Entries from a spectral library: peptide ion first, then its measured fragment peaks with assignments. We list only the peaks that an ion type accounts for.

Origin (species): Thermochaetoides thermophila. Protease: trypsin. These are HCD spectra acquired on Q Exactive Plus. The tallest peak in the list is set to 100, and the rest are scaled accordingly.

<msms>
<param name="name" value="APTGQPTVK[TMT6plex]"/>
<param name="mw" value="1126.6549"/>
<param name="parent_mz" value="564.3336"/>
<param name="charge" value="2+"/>
<mz_values>141.102 169.097 171.112 199.107 230.169 256.129 270.144 287.134 327.165 337.225 376.274 384.186 392.249 427.228 437.212 438.195 455.224 475.343 528.815 576.391 655.433 673.443 784.479 801.503 841.496 858.523 942.544 959.570</mz_values>
<intensity_values>7 9 3 5 6 2 5 2 4 6 15 10 3 4 2 2 14 7 5 7 3 100 3 2 3 11 2 10</intensity_values>
<label>"a_2" "b_2" "internal PT-CO" "internal PT" "intact tag" "internal PTG" "b_3" "internal TGQ" "b_4" "y_4^2" "y_1" "internal PTGQ" "y_5-H2O^2" "a_5" "b_5-H2O" "b_5-NH3" "b_5" "y_2" "y_8^2" "y_3" "y_4-H2O" "y_4" "y_5-NH3" "y_5" "y_6-NH3" "y_6" "y_7-NH3" "y_7"</label>
</msms>
Certainty: secure, 99%

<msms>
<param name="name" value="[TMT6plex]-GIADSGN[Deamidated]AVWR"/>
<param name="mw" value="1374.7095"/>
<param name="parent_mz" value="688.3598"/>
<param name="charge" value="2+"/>
<mz_values>159.091 175.119 230.170 287.191 344.171 372.280 400.275 471.311 531.303 586.339 730.392 790.383 845.419 916.456 976.447 1015.525</mz_values>
<intensity_values>13 23 39 11 18 10 13 7 100 45 8 40 73 31 12 22</intensity_values>
<label>"immonium W" "y_1" "intact tag" "b_1" "y_2-NH3" "a_2" "b_2" "b_3" "y_4" "b_4" "b_6" "y_7" "b_7" "b_8" "y_9" "b_9"</label>
</msms>
Certainty: secure, 99%